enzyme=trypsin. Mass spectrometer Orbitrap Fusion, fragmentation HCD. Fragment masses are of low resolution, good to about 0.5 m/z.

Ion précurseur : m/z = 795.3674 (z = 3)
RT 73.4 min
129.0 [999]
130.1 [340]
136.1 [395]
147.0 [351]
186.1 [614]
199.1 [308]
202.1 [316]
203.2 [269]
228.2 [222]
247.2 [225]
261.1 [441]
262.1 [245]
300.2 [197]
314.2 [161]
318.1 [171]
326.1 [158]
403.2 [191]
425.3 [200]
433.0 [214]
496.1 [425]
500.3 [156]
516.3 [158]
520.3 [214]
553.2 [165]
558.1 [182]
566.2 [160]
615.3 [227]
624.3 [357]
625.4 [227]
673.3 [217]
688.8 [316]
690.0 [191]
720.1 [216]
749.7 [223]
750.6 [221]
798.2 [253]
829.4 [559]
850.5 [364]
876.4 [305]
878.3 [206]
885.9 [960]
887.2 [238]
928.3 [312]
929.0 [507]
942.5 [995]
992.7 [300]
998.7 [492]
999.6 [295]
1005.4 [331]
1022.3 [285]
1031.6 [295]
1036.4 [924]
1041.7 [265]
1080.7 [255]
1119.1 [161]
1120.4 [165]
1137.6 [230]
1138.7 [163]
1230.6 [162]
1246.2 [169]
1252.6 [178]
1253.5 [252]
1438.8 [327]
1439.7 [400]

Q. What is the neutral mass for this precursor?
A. M = (m/z − 1.00728) × 3 = 2383.080 Da.

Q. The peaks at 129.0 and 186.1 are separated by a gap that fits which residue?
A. Peak-to-peak difference 57.1; matches glycine (G), residue mass 57.0.

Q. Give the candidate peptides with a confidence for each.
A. GAGQSDDSDIWDDTALIKAYDK - 0.99

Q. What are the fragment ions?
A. 147.0 [y1], 262.1 [y2], 425.3 [y3], 496.1 [y4], 624.3 [y5], 850.5 [y7], 1137.6 [y10], 1252.6 [y11], 1438.8 [y12], 720.1 [y12^2], 992.7 [y17^2], 1036.4 [y18^2], 129.0 [b2], 186.1 [b3], 314.2 [b4], 516.3 [b6], 928.3 [b10-H2O], 615.3 [b12-H2O^2], 136.1 [imm Y], 1138.7 [y10 iso1]

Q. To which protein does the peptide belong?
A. LOC398438 protein (LOC398438, Q7ZXB0), residues 23 to 44; the same sequence is also encoded elsewhere (other genes: 2).

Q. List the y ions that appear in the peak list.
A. y1, y2, y3, y4, y5, y7, y10, y11, y12, y17 and y18.

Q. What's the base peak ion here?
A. The ion b2 accounts for m/z 129.0: the first 2 residues (GA), charge 1+.